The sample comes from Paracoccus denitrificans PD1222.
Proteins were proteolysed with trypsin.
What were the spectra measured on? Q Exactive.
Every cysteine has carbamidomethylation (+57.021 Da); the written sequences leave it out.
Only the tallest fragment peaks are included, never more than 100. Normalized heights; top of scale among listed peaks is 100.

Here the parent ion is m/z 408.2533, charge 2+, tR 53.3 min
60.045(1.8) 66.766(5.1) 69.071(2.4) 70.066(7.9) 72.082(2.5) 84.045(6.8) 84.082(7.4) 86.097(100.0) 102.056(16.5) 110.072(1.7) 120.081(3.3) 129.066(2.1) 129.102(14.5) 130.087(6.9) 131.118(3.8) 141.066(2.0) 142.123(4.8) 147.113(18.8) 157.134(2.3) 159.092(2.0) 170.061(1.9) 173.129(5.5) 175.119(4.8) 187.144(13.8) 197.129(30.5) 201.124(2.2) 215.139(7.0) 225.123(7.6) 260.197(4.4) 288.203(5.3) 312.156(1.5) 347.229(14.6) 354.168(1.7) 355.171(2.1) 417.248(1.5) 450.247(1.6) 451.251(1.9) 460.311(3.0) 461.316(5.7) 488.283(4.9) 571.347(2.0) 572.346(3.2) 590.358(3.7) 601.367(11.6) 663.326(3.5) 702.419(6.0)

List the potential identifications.
ITLAELR
Certainty: high

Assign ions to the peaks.
y1 +R (175.119), y2 +L (288.203), y3 +E (417.248), y4 +A (488.283), y5 +L (601.367), y6 +T (702.419), b2 +IT (215.139), b2-H2O (197.129), a2 (187.144), imm E-H2O (84.045), imm L/I (86.097), imm E (102.056)

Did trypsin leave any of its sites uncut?
No site was missed.

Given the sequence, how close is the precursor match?
Expected m/z 408.2529; deviation +1.0 ppm.

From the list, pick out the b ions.
b2.